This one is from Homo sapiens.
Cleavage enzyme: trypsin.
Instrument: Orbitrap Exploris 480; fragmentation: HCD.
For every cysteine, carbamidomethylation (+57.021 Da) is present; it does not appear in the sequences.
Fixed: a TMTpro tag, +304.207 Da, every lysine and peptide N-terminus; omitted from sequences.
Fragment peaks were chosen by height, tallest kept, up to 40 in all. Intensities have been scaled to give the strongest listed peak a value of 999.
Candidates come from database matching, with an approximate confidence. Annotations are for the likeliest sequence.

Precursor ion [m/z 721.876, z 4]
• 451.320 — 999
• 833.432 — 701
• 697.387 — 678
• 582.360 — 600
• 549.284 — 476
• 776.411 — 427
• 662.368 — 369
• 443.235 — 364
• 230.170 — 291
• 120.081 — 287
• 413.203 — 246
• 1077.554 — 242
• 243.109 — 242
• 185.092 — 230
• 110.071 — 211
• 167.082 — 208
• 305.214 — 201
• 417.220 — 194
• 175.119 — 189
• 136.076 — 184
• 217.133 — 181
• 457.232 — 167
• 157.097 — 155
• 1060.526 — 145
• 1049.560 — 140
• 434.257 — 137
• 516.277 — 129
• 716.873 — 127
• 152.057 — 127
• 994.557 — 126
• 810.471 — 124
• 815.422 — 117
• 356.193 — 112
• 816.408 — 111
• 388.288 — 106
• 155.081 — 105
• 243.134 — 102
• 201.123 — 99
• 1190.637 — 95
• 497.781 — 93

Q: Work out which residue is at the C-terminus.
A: Lysine (K)

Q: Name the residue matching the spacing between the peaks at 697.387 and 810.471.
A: The residue matching the gap of 113.084 is leucine or isoleucine (L/I), residue mass 113.084.

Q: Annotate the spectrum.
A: 120.081: immonium F | 155.081: internal GP | 157.097: internal PS-CO | 167.082: internal PS-H2O | 185.092: internal PS | 201.123: internal SL | 243.109: internal NQ | 243.134: internal LE | 305.214: tag ion | 356.193: internal LNQ | 413.203: internal DPSL | 434.257: b1 | 451.320: y1 | 497.781: y6++ | 549.284: b2 | 582.360: y2 | 662.368: b3 | 697.387: y3 | 776.411: b4 | 810.471: y4 | 815.422: b5-H2O | 816.408: b5-NH3 | 833.432: b5 | 994.557: y6 | 1049.560: a7 | 1060.526: b7-NH3 | 1077.554: b7 | 1190.637: b8

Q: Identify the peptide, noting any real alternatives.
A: {"EDLNGPFLNQLETDPSLDMK": 0.99}

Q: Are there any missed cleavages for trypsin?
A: No missed sites.